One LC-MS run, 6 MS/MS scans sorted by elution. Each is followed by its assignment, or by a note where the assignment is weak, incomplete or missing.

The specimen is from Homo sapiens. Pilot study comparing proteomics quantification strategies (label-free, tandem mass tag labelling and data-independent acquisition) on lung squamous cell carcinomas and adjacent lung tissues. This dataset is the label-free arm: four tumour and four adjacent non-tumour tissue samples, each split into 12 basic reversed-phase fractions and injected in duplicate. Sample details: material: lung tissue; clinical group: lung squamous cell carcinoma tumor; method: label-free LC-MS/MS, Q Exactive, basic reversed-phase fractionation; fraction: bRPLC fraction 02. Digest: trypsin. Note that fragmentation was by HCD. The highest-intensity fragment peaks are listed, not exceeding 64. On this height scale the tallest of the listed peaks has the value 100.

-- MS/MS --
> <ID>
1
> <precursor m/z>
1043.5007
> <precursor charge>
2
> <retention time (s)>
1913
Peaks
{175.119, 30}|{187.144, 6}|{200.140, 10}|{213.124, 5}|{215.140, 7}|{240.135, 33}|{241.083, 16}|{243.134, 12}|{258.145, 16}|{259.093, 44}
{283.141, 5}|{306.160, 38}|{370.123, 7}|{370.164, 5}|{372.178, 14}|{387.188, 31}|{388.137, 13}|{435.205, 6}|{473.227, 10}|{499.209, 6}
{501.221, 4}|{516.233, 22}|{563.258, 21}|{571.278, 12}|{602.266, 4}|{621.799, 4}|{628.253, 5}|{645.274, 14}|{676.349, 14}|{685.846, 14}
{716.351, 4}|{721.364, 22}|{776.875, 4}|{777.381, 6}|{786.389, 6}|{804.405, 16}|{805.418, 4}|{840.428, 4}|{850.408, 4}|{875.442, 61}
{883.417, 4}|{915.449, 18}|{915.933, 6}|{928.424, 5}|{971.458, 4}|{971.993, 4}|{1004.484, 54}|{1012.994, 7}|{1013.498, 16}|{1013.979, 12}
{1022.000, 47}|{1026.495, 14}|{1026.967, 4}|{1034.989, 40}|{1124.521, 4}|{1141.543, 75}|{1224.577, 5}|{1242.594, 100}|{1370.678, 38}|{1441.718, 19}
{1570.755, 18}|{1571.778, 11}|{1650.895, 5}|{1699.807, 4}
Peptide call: [Carbamyl]-TLEEEAKTHEAQIQEMR
Probability correct: 99%
Modified residues: carbamylation on the N-terminus; From protein: Myosin-9 (MYH9, P35579)
Peak assignments: 175.12 = y1, 200.14 = int. AK, 215.14 = int. LE-CO, 240.14 = b2-H2O, 241.08 = int. EE-H2O, 243.13 = int. LE, 258.15 = b2, 259.09 = int. EE, 306.16 = y2, 370.12 = int. EEE-H2O, 372.18 = int. LEE, 387.19 = b3, 388.14 = int. EEE, 435.21 = y3, 473.23 = b8²⁺, 501.22 = int. LEEE, 516.23 = b4, 563.26 = y4, 571.28 = y9²⁺, 621.80 = y10²⁺, 645.27 = b5, 676.35 = y5, 685.85 = y11²⁺, 721.36 = y12²⁺, 776.88 = y13-H2O²⁺, 777.38 = y13-NH3²⁺, 786.39 = y6-H2O, 804.41 = y6, 850.41 = y14²⁺, 875.44 = y7, 928.42 = b8-NH3, 1004.48 = y8, 1034.99 = precursor-NH3²⁺, 1124.52 = y9-NH3, 1141.54 = y9, 1224.58 = y10-H2O, 1242.59 = y10, 1370.68 = y11, 1441.72 = y12, 1570.76 = y13, 1699.81 = y14

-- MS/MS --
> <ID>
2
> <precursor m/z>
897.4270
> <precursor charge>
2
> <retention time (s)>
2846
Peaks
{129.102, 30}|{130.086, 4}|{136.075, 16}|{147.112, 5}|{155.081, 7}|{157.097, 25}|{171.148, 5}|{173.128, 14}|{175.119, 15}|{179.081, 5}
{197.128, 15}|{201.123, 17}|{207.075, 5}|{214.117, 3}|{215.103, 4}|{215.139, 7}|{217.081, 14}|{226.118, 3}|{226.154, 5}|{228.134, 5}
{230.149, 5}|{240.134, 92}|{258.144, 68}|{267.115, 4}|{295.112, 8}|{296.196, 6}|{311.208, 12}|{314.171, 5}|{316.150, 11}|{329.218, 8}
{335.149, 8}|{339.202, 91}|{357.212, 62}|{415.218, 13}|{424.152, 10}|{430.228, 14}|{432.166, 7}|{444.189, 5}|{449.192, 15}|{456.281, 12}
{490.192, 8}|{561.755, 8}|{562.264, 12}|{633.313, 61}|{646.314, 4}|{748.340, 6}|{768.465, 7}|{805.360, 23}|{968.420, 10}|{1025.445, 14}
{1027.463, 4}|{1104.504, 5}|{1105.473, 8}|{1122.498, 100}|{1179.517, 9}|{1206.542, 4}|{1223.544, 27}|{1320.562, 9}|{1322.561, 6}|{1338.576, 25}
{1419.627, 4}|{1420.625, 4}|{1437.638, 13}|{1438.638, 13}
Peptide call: [Carbamyl]-LTVVDTPGYGDAINC[Carbamidomethyl]R
Probability correct: 99%
Modified residues: carbamylation on the N-terminus and carbamidomethylation on C15; From protein: Septin-2 (SEPTIN2, Q15019)
Peak assignments: 129.10 = a1, 136.08 = Y immonium, 155.08 = int. PG, 157.10 = b1, 173.13 = int. TV-CO, 175.12 = y1, 201.12 = int. TV, 215.10 = int. VD, 217.08 = int. DT, 228.13 = int. IN, 230.15 = a2, 240.13 = b2-H2O, 258.14 = b2, 314.17 = int. VVD, 316.15 = int. VDT, 329.22 = a3, 335.15 = y2, 339.20 = b3-H2O, 357.21 = b3, 415.22 = int. TVVD, 432.17 = y3-NH3, 449.19 = y3, 456.28 = b4, 490.19 = int. PGYGD, 561.76 = y10²⁺, 633.31 = y5, 748.34 = y6, 805.36 = y7, 968.42 = y8, 1025.45 = y9, 1105.47 = y10-NH3, 1122.50 = y10, 1223.54 = y11, 1320.56 = y12-H2O, 1338.58 = y12, 1419.63 = y13-H2O, 1420.63 = y13-NH3, 1437.64 = y13, 1438.64 = y13 iso1

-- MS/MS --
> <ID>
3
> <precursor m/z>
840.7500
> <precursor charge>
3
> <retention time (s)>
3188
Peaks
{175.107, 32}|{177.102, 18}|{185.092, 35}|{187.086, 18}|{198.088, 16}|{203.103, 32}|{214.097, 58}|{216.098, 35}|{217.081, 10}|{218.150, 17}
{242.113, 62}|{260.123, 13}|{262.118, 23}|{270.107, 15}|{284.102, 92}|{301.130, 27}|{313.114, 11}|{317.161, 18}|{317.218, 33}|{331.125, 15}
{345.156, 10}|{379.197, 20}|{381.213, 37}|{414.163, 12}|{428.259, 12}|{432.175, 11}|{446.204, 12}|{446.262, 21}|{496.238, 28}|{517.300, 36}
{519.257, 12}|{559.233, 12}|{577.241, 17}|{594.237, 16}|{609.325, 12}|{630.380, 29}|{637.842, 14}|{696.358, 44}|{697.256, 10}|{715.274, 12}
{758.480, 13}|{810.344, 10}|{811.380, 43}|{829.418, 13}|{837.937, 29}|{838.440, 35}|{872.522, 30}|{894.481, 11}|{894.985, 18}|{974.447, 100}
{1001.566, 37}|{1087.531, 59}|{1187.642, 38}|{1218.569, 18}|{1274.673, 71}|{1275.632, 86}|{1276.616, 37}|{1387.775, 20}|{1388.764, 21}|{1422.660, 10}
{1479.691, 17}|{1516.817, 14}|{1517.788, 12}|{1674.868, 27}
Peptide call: WNTDNTLGTEISWENKLAEGLK at M+1
Probability correct: 60%
Other contenders: WNTDN[Deamidated]TLGTEISWENKLAEGLK, 30%
Either deamidation, or the instrument picked a heavier isotope.
From protein: Non-selective voltage-gated ion channel VDAC3 (VDAC3, Q9Y277)
Peak assignments (best match): 284.10 = b2-NH3, 301.13 = b2, 313.11 = int. NTD-H2O, 317.22 = y3, 331.13 = int. NTD, 432.18 = int. TDNT, 446.26 = y4, 517.30 = y5, 630.38 = y6, 637.84 = y11²⁺, 715.27 = b6-NH3, 758.48 = y7, 829.42 = y15-NH3²⁺, 837.94 = y15²⁺, 838.44 = y15²⁺ iso1, 872.52 = y8, 894.48 = y16²⁺, 894.99 = y16²⁺ iso1, 1001.57 = y9, 1187.64 = y10, 1274.67 = y11, 1387.78 = y12, 1516.82 = y13, 1674.87 = y15

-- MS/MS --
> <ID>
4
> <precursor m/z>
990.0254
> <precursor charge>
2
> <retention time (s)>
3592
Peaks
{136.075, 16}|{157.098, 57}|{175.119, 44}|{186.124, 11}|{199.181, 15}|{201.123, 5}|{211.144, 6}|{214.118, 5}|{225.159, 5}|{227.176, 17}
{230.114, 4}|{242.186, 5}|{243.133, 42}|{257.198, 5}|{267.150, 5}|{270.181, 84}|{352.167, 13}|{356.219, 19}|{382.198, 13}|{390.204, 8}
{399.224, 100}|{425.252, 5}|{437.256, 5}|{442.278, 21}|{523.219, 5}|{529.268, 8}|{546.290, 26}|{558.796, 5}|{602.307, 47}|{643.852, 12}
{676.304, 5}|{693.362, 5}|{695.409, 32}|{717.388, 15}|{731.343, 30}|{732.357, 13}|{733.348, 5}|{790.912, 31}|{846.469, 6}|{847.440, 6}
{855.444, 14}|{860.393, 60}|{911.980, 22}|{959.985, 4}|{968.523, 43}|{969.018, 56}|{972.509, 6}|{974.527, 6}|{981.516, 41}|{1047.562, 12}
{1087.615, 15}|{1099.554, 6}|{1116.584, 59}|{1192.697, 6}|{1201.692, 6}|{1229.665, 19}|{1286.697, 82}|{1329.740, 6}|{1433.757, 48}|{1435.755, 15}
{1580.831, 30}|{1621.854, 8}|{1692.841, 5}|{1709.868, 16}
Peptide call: [Carbamyl]-ILEFFGLKKEEC[Carbamidomethyl]PAVR
Probability correct: 99%
Modified residues: carbamylation on the N-terminus and carbamidomethylation on C12; From protein: Protein disulfide-isomerase (P4HB, P07237)
Peak assignments: 157.10 = b1, 175.12 = y1, 242.19 = a2, 243.13 = int. LE, 257.20 = int. KK, 270.18 = b2, 352.17 = int. FFG, 390.20 = int. LEF, 399.22 = b3, 425.25 = y4-NH3, 442.28 = y4, 546.29 = b4, 558.80 = y9²⁺, 602.31 = y5, 643.85 = y11²⁺, 693.36 = b5, 717.39 = y12²⁺, 790.91 = y13²⁺, 855.44 = y14²⁺, 860.39 = y7, 911.98 = y15²⁺, 974.53 = b8-NH3, 981.52 = precursor-NH3²⁺, 1099.55 = y9-NH3, 1116.58 = y9, 1229.67 = y10, 1286.70 = y11, 1433.76 = y12, 1580.83 = y13, 1692.84 = y14-NH3, 1709.87 = y14

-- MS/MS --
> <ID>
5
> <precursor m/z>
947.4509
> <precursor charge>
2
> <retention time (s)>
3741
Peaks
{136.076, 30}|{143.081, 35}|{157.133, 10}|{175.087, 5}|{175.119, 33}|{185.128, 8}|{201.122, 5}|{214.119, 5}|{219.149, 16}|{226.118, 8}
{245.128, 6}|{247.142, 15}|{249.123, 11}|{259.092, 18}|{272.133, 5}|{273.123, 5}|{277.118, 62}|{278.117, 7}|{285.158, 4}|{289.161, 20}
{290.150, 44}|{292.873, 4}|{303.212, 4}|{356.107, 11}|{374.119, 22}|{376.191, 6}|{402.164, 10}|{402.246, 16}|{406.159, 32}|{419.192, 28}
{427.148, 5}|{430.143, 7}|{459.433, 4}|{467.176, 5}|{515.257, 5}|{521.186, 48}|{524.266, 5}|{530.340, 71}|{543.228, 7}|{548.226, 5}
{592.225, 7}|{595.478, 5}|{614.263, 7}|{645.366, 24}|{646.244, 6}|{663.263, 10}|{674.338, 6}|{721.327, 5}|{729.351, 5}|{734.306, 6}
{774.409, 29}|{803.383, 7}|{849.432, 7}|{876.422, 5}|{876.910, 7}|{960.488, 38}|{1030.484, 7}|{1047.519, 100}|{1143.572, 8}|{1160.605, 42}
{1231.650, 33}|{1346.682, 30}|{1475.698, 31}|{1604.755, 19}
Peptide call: [Carbamyl]-VFEEDALSWEDKLNR
Probability correct: 99%
Modified residues: carbamylation on the N-terminus; From protein: Cytoplasmic dynein 1 heavy chain 1 (DYNC1H1, Q14204)
Peak assignments: 143.08 = b1, 157.13 = int. AL-CO, 175.12 = y1, 185.13 = int. AL, 201.12 = int. LS, 249.12 = int. FE-CO, 259.09 = int. EE, 272.13 = y2-NH3, 277.12 = int. FE, 289.16 = y2, 290.15 = b2, 356.11 = int. EED-H2O, 374.12 = int. EED, 402.25 = y3, 406.16 = int. FEE, 419.19 = b3, 515.26 = y8-H2O²⁺, 521.19 = int. FEED, 524.27 = y8²⁺, 530.34 = y4, 548.23 = b4, 645.37 = y5, 663.26 = b5, 729.35 = y12-H2O²⁺, 734.31 = b6, 774.41 = y6, 803.38 = b13²⁺, 876.42 = y14²⁺, 960.49 = y7, 1030.48 = y8-NH3, 1047.52 = y8, 1143.57 = y9-NH3, 1160.61 = y9, 1231.65 = y10, 1346.68 = y11, 1475.70 = y12, 1604.76 = y13

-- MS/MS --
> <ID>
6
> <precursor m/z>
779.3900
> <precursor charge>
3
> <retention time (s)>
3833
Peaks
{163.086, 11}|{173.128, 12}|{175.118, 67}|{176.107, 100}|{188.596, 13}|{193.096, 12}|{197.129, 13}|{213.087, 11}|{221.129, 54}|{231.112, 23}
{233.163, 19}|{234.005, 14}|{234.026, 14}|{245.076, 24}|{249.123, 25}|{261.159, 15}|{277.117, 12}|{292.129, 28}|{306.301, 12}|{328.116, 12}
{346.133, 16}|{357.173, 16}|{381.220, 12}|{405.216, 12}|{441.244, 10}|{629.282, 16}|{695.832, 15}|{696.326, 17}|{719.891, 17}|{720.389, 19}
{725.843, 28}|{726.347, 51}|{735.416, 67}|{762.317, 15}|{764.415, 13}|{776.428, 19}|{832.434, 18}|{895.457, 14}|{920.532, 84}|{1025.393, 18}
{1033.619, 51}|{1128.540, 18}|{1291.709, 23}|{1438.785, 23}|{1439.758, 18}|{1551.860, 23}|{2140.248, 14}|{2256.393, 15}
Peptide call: FTDEYQLFEELGKGAFSVVR at M+1
Probability correct: 85%
Modified residues: none; From protein: Calcium/calmodulin-dependent protein kinase type II subunit delta (CAMK2D, Q13557)
Peak assignments: 175.12 = y1, 221.13 = a2, 231.11 = b2-H2O, 233.16 = int. LF-CO, 245.08 = int. DE, 249.12 = b2, 261.16 = int. LF, 277.12 = int. FE, 292.13 = int. YQ, 346.13 = b3-H2O, 405.22 = int. YQL, 719.89 = y13²⁺, 720.39 = y13²⁺ iso1, 735.42 = y7, 776.43 = y14²⁺, 920.53 = y9, 1033.62 = y10, 1291.71 = y12, 1438.79 = y13, 1551.86 = y14